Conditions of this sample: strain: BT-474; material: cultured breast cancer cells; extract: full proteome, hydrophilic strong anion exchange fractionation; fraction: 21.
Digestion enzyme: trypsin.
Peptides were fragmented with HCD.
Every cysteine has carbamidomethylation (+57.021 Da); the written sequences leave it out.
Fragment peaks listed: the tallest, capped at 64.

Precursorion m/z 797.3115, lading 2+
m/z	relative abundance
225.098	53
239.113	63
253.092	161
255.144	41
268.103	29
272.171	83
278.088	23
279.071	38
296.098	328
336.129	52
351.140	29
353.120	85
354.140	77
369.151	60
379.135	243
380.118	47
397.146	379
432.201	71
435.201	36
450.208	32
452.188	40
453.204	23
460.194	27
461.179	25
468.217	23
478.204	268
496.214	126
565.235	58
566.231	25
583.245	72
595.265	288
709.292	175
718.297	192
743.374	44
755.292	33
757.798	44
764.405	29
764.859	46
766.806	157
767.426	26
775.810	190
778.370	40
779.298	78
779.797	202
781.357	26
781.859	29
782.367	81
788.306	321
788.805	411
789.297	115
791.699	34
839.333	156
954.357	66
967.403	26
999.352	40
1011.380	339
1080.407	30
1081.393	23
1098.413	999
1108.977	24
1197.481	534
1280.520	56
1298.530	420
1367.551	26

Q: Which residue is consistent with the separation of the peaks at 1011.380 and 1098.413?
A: Observed difference: 87.033. Matching residue: serine (S). Residue mass: 87.032.

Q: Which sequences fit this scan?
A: [Carbamyl]-DHTVSGDEDYCPR (confidence 99%)

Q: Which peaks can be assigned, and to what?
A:
ion	m/z
y2	272.171
y3	432.201
y4	595.265
y6	839.333
y7	954.357
y8	1011.380
y9	1098.413
y10	1197.481
y11	1298.530
y12++	718.297
b2	296.098
b3	397.146
b4	496.214
b5	583.245
b7	755.292
y2-NH3	255.144
y9-H2O	1080.407
y9-NH3	1081.393
y11-H2O	1280.520
y12-H2O++	709.292
b2-H2O	278.088
b3-H2O	379.135
b4-H2O	478.204
b5-H2O	565.235
a2	268.103
a3	369.151
a4	468.217
prec-H2O++	788.306
prec-NH3++	788.805
HT internal	239.113

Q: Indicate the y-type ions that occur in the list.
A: y2, y3, y4, y6, y7, y8, y9, y10, y11 and y12.

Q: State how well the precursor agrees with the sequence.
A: Against the calculated m/z of 797.3154, the error is -4.8 ppm.